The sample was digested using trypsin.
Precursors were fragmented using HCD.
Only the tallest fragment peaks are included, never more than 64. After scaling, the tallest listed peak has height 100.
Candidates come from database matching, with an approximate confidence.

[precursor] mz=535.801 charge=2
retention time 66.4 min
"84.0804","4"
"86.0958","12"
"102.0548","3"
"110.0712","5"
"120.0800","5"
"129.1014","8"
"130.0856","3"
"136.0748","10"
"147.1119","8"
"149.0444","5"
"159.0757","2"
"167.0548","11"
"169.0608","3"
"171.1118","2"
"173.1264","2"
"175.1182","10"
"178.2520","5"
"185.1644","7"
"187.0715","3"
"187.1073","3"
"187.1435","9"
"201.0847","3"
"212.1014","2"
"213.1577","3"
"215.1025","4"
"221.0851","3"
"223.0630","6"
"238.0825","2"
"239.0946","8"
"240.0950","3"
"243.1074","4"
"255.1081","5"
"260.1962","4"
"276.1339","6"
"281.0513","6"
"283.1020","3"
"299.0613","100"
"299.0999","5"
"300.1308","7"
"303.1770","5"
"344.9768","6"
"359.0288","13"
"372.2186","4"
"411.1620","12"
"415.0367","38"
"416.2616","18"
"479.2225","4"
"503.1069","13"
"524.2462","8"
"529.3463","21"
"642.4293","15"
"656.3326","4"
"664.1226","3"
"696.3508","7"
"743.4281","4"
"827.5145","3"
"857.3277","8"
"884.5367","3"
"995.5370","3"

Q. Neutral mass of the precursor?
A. The neutral mass is 1069.587 Da, from (m/z − 1.00728) × 2.

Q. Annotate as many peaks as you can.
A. 175.1182 -> y1 +R, 303.1770 -> y2 +Q, 416.2616 -> y3 +L, 529.3463 -> y4 +I, 642.4293 -> y5 +I, 827.5145 -> y7 +GQ, 884.5367 -> y8 +G, 187.0715 -> b2 +EG, 169.0608 -> b2-H2O, 283.1020 -> b4-H2O, 411.1620 -> b5-H2O, 524.2462 -> b6-H2O, 102.0548 -> a1, 159.0757 -> a2, 243.1074 -> internal GGQ, 300.1308 -> internal GGGQ, 86.0958 -> immonium L/I

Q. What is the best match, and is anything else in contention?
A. EGGGQIILQR (confidence 99%)

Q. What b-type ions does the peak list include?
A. b2.